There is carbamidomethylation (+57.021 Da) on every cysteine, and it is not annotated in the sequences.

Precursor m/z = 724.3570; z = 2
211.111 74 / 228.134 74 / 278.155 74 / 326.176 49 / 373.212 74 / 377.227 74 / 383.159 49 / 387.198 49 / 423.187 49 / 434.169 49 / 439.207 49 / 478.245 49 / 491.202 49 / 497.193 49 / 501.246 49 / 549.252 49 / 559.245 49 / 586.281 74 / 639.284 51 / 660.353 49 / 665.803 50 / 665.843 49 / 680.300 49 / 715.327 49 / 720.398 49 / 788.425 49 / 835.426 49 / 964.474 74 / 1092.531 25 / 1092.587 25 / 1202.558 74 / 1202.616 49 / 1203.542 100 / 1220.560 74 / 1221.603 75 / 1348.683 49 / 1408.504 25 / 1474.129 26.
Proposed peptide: VQQQEDEITVMK - high
Formula: C60H102N16O23S
Calculated monoisotopic mass: 1446.7024 Da
Mass error: -2.1 ppm
Share of listed intensity explained: 36%
Cleavages seen: 7 of 11
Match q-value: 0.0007
Fragment assignments: y_2 (278.155) | y_3 (377.227) | y_6 (720.398) | y_7 (835.426) | y_8 (964.474) | y_9 (1092.531) | y_10 (1220.560) | b_2 (228.134) | y_10-H2O (1202.558) | y_10-NH3 (1203.542) | b_2-NH3 (211.111)

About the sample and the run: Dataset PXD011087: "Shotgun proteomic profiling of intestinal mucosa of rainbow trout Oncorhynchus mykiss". Biological source: Oncorhynchus mykiss. Sample conditions: material: posterior intestinal mucosa; treatment: Yersinia ruckeri biotype 2 (A7959-11) bath exposure; time: 3 days post exposure; extract: FASP tryptic digest. The sample was digested using trypsin. The spectra were recorded on TripleTOF 5600.